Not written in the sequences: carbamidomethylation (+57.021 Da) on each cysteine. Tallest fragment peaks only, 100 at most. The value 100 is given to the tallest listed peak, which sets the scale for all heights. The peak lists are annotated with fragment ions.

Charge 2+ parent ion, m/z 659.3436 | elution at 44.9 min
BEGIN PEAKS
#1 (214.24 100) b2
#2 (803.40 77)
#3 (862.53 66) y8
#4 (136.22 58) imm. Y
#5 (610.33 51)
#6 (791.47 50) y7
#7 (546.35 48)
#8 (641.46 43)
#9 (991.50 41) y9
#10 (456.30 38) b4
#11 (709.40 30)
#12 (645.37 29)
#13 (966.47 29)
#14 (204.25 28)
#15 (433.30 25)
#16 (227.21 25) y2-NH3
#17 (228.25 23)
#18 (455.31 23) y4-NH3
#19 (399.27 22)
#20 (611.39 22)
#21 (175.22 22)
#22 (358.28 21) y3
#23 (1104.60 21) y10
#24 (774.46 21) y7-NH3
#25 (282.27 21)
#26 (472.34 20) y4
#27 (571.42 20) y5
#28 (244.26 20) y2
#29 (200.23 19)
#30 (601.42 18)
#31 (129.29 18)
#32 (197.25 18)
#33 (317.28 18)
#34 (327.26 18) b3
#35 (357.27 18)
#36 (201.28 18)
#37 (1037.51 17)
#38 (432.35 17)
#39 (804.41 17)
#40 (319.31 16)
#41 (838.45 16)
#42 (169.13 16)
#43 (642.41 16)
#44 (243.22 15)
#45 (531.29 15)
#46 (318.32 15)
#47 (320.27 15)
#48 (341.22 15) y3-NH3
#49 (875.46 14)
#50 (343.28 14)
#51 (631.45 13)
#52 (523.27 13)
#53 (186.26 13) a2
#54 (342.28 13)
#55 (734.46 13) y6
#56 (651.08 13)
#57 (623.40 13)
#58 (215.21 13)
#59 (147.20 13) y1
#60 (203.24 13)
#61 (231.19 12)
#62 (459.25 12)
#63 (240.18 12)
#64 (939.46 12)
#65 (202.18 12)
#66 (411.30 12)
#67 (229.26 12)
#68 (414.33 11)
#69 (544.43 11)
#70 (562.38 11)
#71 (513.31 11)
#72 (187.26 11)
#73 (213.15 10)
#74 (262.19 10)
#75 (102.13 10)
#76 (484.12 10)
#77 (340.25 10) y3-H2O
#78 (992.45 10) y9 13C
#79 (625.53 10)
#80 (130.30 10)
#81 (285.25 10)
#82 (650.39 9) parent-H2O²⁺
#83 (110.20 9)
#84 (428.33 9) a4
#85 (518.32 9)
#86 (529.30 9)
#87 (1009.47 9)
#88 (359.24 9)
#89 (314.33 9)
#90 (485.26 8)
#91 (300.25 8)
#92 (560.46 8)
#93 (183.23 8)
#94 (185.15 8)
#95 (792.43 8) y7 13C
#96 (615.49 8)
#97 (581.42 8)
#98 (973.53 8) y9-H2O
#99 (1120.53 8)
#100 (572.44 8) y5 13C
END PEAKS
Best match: VNIEAGYVNNPK
Confidence in the match: 0.99
Other contenders: -
Molecular formula: C58H92N16O19
Theoretical neutral mass: 1316.6725 Da
Precursor mass error: +0.1 ppm
Share of listed intensity explained: 35%
Bonds covered: 10 of 11
Source protein: Uncharacterized protein (SPN3US_0156, G5DEP9)
Location: 24-35
Observed mass: 1316.673 Da
Residues whose order the peaks leave open: V1-N2

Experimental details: Species: Salmonella phage SPN3US. Conditions of this sample: material: cells; medium: M9CA medium with glucose. The digest was prepared with trypsin. Instrument of acquisition: Orbitrap Fusion Lumos. Low-resolution MS/MS; allow 0.5 m/z on fragment masses.